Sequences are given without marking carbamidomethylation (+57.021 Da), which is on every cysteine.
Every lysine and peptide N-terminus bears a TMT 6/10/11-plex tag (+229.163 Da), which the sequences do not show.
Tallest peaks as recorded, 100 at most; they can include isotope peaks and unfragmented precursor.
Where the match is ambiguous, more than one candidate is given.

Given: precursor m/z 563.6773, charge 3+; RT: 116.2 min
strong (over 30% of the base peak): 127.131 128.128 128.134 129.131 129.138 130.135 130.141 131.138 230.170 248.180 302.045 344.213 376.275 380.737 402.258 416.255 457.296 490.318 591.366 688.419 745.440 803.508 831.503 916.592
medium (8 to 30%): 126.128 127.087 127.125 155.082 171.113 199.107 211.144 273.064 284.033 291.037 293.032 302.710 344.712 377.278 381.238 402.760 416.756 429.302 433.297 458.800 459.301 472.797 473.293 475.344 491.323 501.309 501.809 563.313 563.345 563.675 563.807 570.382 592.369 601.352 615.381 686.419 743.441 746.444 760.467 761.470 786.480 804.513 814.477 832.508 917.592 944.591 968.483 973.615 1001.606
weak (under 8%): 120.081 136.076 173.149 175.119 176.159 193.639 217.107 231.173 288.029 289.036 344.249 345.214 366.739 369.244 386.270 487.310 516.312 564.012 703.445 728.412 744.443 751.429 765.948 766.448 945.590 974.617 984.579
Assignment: RFVAGALGPTNK
ID confidence: 99%
Molecular formula: C71[13C]8H131N19[15N]2O19 | Error: -2.3 ppm | Matched intensity: 72% | Backbone bonds with an ion: 9 of 11 | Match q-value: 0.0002 | Protein's organism: Homo sapiens | Stretches of unproven order: F2-A4
Peak assignments:
  120.081 imm. F
  126.128 reporter
  127.087 internal GP-CO
  127.125 reporter
  127.131 reporter
  128.128 reporter
  128.134 reporter
  129.131 reporter
  129.138 reporter
  130.135 reporter
  130.141 reporter
  131.138 reporter
  155.082 internal GP
  171.113 internal VA
  193.639 b1(2+)
  199.107 internal PT
  230.170 intact tag
  231.173 intact tag isotope
  376.275 y1
  377.278 y1 isotope
  380.737 b5(2+)
  381.238 b5(2+) isotope
  386.270 b1
  416.255 b6(2+)
  416.756 b6(2+) isotope
  472.797 b7(2+)
  473.293 y2-NH3
  490.318 y2
  491.323 y2 isotope
  501.309 b8(2+)
  501.809 b8(2+) isotope
  516.312 b2-NH3
  563.675 prec(3+)
  564.012 prec(3+) isotope
  591.366 y3
  592.369 y3 isotope
  615.381 b3-NH3
  686.419 b4-NH3
  688.419 y4
  703.445 b4
  728.412 y5-NH3
  743.441 b5-NH3
  744.443 b5-NH3 isotope
  745.440 y5
  746.444 y5 isotope
  760.467 b5
  761.470 b5 isotope
  803.508 a6
  804.513 a6 isotope
  814.477 b6-NH3
  831.503 b6
  832.508 b6 isotope
  916.592 a7
  917.592 a7 isotope
  944.591 b7
  945.590 b7 isotope
  973.615 a8
  974.617 a8 isotope
  984.579 b8-NH3
  1001.606 b8

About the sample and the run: organism=Homo sapiens. Experimental condition: material: lung tissue; clinical group: never-smoker lung adenocarcinoma without EGFR or ALK alteration; extract: tryptic peptides, high-pH reversed-phase fraction, global proteome; fraction: 24. Digestion protease: trypsin. Note that the data were acquired on Q Exactive with HCD fragmentation.